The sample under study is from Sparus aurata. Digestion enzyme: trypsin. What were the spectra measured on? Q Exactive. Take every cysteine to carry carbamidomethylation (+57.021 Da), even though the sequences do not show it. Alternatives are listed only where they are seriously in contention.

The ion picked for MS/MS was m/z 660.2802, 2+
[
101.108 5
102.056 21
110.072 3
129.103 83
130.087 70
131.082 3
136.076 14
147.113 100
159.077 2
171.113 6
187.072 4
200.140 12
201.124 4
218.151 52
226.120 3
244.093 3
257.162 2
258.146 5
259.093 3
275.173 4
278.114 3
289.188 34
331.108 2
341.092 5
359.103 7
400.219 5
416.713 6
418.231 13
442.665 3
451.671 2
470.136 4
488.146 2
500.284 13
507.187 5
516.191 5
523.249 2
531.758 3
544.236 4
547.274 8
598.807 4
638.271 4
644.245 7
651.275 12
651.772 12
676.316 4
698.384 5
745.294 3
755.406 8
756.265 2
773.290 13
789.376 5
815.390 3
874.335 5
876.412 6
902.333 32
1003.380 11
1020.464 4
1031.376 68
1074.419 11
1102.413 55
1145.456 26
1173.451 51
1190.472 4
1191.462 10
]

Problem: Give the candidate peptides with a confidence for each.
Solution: CN(-17.03)TEREEEAAK
Confidence: good

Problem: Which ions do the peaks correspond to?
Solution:
| m/z | ion |
|---|---|
| 101.11 | imm. K |
| 102.06 | imm. E |
| 129.10 | y1-H2O |
| 130.09 | y1-NH3 |
| 147.11 | y1 |
| 200.14 | y2-H2O |
| 201.12 | y2-NH3 |
| 218.15 | y2 |
| 259.09 | int EE |
| 289.19 | y3 |
| 331.11 | a3 |
| 341.09 | b3-H2O |
| 359.10 | b3 |
| 400.22 | y4-H2O |
| 416.71 | y7(2+) |
| 418.23 | y4 |
| 442.67 | b7-H2O(2+) |
| 451.67 | b7(2+) |
| 470.14 | b4-H2O |
| 488.15 | b4 |
| 507.19 | b8-H2O(2+) |
| 516.19 | b8(2+) |
| 523.25 | y9-NH3(2+) |
| 531.76 | y9(2+) |
| 544.24 | int EREE |
| 547.27 | y5 |
| 644.25 | b5 |
| 651.28 | parent-H2O(2+) |
| 651.77 | parent-NH3(2+) |
| 676.32 | y6 |
| 745.29 | a6 |
| 756.27 | b6-NH3 |
| 773.29 | b6 |
| 815.39 | y7-NH3 |
| 874.34 | a7 |
| 902.33 | b7 |
| 1003.38 | a8 |
| 1031.38 | b8 |
| 1074.42 | a9 |
| 1102.41 | b9 |
| 1145.46 | a10 |
| 1173.45 | b10 |

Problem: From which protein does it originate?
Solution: phosphoenolpyruvate carboxykinase (GTP) (LOC115570473, A0A671VLK4), residues 546 to 556.